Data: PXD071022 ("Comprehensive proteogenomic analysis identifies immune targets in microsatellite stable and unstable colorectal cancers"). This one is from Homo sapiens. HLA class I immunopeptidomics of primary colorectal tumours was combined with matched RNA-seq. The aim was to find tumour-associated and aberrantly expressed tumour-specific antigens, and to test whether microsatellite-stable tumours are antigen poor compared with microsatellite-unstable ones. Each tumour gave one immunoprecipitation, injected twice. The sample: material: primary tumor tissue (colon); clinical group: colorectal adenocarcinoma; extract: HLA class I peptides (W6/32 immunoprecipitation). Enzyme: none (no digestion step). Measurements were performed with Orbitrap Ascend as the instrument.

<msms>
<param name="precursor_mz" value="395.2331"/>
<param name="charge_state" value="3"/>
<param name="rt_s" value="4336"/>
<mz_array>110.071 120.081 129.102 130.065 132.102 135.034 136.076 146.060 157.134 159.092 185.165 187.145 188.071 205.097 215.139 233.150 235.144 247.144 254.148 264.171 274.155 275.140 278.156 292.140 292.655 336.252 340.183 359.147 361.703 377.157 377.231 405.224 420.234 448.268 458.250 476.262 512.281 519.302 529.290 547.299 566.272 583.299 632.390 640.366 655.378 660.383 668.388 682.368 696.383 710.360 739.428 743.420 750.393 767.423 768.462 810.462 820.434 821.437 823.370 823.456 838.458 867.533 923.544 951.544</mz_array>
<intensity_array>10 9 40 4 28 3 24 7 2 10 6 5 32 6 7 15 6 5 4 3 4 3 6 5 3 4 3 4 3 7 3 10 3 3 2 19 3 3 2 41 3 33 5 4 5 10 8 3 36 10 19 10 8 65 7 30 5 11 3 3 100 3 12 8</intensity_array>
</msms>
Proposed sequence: KYPGHLAAITL - 0.99
Modified residues: none
Precursor mass error: +1.2 ppm
Matched intensity: 66%
Protein: Actin-related protein 5 (ACTR5, Q9H9F9)
Precursor neutral mass: 1182.677 Da
Order not shown by the fragments: K1-H5
Peak labels: imm(H) 110.071, y1 132.102, imm(Y) 136.076, y2-H2O 215.139, y2 233.150, a2 264.171, b2-H2O 274.155, b2-NH3 275.140, int(PGH) 292.140, b6-NH3^2+ 340.183, int(PGHL) 405.224, int(PGHLA) 476.262, int(PGHLAA) 547.299, b5-NH3 566.272, b5 583.299, a6 668.388, b6 696.383, a7 739.428, b7-NH3 750.393, b7 767.423, a8 810.462, b8-NH3 821.437, b8 838.458, a9 923.544, b9 951.544